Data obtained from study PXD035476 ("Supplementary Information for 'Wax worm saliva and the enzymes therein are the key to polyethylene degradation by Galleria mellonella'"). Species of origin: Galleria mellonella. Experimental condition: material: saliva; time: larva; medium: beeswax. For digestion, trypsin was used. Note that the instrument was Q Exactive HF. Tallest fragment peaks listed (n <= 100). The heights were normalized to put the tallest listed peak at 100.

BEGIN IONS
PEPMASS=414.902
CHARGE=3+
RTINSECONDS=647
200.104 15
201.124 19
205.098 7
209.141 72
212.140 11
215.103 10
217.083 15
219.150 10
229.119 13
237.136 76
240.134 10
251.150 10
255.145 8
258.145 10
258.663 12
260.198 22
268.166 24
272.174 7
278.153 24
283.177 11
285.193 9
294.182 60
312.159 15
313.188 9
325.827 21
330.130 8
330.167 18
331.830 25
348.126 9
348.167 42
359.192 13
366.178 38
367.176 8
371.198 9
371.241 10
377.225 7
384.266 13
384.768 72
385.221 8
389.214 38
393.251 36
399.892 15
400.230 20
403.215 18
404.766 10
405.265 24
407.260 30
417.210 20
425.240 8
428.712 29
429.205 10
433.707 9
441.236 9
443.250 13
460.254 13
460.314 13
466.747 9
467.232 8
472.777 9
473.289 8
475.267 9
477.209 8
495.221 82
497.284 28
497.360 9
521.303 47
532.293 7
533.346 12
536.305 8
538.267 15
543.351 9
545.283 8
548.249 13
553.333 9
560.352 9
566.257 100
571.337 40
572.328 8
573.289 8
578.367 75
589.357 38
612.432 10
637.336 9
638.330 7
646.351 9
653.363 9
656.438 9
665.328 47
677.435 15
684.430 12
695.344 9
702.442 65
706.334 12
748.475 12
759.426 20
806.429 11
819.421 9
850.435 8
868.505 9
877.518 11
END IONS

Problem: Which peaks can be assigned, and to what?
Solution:
y(2) +FK	294.182
y(3) +V	393.251
y(4) +K[+57.0215]	578.367
y(5) +V	677.435
y(6) +A	748.475
y(7) +E	877.518
b(2) +HV	237.136
b(3) +E	366.178
b(4) +E	495.221
b(5) +A	566.257
b(6) +V	665.328
b(3)-H2O	348.167
b(4)-H2O	477.209
b(5)-H2O	548.249
b(7)-NH3^2	417.210
b(8)-NH3^2	466.747
a(2)	209.141
a(5)	538.267
a(6)	637.336
int(EEA)	330.130

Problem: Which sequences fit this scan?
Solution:
- HVEEAVK[+57.0215]VFK, probability 90%

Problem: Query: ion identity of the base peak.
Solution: Peak at m/z 566.257, assigned b(5): the first 5 residues (HVEEA), charge 1+.